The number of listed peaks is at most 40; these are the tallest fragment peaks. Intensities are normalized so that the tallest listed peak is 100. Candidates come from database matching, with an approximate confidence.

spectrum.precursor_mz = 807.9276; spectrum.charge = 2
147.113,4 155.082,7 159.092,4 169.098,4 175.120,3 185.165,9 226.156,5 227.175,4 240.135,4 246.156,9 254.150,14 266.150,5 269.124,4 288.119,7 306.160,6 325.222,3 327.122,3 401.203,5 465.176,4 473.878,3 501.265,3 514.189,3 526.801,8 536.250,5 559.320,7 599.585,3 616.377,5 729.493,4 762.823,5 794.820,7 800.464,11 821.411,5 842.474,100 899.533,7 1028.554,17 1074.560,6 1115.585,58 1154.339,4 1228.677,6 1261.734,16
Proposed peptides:
1. VSAELSWPSVLSSPR - fairly confident, 90%
Elemental formula: C72H115N19O23 | Cleavages seen: 6 of 14 | Observed mass: 1613.841 Da
What each peak is: 159.092: immonium W; 169.098: b2-H2O; 175.120: y1; 240.135: b3-H2O; 288.119: internal SAE; 401.203: internal SAEL; 559.320: y5; 842.474: y8; 1028.554: y9; 1115.585: y10; 1228.677: y11

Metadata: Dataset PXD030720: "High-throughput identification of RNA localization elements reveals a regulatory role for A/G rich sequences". Organism(s): Mus musculus. Digestion: trypsin. What were the spectra measured on? Q Exactive HF. Fragments with a clear isotope pattern were recalculated as singly charged ions.